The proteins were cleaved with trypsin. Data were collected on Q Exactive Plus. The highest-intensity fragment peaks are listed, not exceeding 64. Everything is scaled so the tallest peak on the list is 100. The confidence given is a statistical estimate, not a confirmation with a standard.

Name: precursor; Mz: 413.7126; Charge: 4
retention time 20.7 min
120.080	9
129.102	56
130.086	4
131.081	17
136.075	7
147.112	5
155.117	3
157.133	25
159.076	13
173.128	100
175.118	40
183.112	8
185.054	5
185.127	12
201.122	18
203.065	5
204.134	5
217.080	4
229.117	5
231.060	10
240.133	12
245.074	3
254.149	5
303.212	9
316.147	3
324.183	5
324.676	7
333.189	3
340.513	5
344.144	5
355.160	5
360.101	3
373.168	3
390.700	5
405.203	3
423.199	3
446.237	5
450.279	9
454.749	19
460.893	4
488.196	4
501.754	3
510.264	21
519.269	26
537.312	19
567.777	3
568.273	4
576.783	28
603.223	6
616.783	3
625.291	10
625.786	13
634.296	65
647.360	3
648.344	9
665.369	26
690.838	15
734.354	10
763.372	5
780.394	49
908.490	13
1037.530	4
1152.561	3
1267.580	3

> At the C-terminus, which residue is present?
R, arginine.

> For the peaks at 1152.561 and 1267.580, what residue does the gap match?
The separation is 115.019, consistent with aspartate (D) at residue mass 115.027.

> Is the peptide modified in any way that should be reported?
None to report.

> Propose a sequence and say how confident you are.
IASLDDEKDQSFKR
Reliability: 0.99
Alternatives: none found

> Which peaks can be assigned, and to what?
mz,ion
120.08,imm. F
131.08,internal-AS-28
157.13,a2
159.08,internal-AS
173.13,internal-SL-28
175.12,y1
183.11,internal-SL-18
185.13,b2
201.12,internal-SL
203.07,internal-DD-28
217.08,internal-DE-28
229.12,internal-LD
231.06,internal-DD
245.07,internal-DE
254.15,b3-18
303.21,y2
316.15,internal-SLD
324.18,y5-18^2
324.68,y5-17^2
333.19,y5^2
344.14,internal-LDD
355.16,internal-DEK-18
360.10,internal-DDE
373.17,internal-DEK
390.70,y6^2
423.20,y10^3
446.24,y7-17^2
450.28,y3
454.75,y7^2
460.89,y11^3
488.20,internal-DDEK
510.26,y8-18^2
519.27,y8^2
537.31,y4
567.78,y9-18^2
568.27,y9-17^2
576.78,y9^2
625.29,y10-18^2
625.79,y10-17^2
634.30,y10^2
647.36,y5-18
648.34,y5-17
665.37,y5
690.84,y11^2
734.35,y12^2
763.37,y6-17
780.39,y6
908.49,y7
1037.53,y8
1152.56,y9
1267.58,y10

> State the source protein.
Uncharacterized protein (PTTT1_LOCUS19784, A0A8J9S5S3), residues 45 to 58.

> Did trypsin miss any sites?
2 in total, after K8 and K13.

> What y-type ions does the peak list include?
y1, y2, y3, y4, y5, y6, y7, y8, y9, y10, y11 and y12.

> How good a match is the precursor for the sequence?
The theoretical value, m/z 413.7126, yields a relative error of 0.0 ppm.